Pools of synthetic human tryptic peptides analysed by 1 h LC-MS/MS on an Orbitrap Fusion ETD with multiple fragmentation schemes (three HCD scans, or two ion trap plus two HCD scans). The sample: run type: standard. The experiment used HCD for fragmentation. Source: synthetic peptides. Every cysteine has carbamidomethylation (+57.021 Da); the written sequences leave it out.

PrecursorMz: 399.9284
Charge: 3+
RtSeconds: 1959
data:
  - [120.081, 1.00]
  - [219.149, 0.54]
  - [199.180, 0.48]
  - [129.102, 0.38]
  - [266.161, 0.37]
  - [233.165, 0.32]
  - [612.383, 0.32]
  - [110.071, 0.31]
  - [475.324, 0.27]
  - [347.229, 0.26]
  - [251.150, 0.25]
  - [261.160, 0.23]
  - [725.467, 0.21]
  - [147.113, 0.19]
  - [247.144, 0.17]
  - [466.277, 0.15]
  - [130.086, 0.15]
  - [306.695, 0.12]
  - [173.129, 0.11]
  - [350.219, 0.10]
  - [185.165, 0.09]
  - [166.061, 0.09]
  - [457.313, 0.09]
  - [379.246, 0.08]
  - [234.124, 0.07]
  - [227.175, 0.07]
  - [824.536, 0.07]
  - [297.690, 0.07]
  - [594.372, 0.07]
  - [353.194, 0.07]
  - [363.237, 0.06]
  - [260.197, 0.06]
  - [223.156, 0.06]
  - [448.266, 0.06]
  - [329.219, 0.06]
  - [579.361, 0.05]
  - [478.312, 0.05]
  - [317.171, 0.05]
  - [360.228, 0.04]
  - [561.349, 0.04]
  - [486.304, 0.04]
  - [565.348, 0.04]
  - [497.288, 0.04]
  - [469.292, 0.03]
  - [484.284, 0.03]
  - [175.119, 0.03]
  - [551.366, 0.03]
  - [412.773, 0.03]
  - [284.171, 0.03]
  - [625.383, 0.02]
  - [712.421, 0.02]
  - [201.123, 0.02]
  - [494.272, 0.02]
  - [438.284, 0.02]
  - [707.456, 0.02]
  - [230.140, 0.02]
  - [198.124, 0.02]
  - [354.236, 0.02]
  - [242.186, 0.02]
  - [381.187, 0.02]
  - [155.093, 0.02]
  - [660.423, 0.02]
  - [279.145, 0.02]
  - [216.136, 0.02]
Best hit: LLFVIHKSLK
How sure: 0.99
Bond coverage: 8 of 9
Explained peaks: 110.071: immonium H; 120.081: immonium F; 129.102: y(1)-H2O; 130.086: y(1)-NH3; 147.113: y(1); 173.129: int(SL-CO); 198.124: int(KS-H2O); 199.180: a(2); 201.123: int(SL); 216.136: int(KS); 219.149: int(FV-CO); 223.156: int(IH-CO); 227.175: b(2); 233.165: int(LF-CO); 242.186: y(2)-H2O; 247.144: int(FV); 251.150: int(IH); 260.197: y(2); 261.160: int(LF); 266.161: int(HK); 297.690: y(5)-H2O²⁺; 306.695: y(5)²⁺; 329.219: y(3)-H2O; 347.229: y(3); 350.219: int(VIH); 353.194: int(HKS); 360.228: int(LFV); 363.237: y(6)²⁺; 379.246: int(IHK); 412.773: y(7)²⁺; 457.313: y(4)-H2O; 466.277: int(IHKS); 475.324: y(4); 478.312: int(VIHK); 486.304: y(8)²⁺; 497.288: int(FVIH); 594.372: y(5)-H2O; 612.383: y(5); 707.456: y(6)-H2O; 725.467: y(6); 824.536: y(7)